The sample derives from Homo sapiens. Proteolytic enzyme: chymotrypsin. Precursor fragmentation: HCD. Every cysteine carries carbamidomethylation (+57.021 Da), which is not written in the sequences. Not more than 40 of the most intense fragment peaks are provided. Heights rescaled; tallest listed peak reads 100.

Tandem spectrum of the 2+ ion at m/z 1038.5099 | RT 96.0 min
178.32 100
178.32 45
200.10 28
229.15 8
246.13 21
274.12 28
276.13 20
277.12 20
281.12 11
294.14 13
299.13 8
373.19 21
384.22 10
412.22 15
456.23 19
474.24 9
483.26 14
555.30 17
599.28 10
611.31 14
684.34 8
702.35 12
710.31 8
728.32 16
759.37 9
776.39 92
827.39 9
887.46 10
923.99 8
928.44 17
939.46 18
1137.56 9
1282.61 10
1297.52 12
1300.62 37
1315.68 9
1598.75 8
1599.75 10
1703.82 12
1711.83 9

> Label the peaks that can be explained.
294.14 y2 +QF
776.39 y8
939.46 y9 +Y
1703.82 y16
274.12 b2 +CL
373.19 b3 +V
474.24 b4 +T
702.35 b6 +VE
887.46 b8 +KG
1137.56 b10 +SY
1300.62 b11 +Y
1598.75 b15
1711.83 b16 +I
276.13 y2-H2O
277.12 y2-NH3
759.37 y8-NH3
456.23 b4-H2O
555.30 b5-H2O
684.34 b6-H2O
1282.61 b11-H2O
246.13 a2
200.10 internal-AQ
299.13 internal-PGSG
412.22 internal-PGSGI
483.26 internal-PGSGIA
1599.75 b15 M+1

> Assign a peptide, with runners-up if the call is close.
CLVTVEKGSYYPGSGIAQF, confident

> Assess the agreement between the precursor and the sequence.
The mass error is +0.9 ppm, as the calculated m/z is 1038.5090.

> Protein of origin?
Vitamin K-dependent protein S (PROS1, P07225), residues 475 to 493.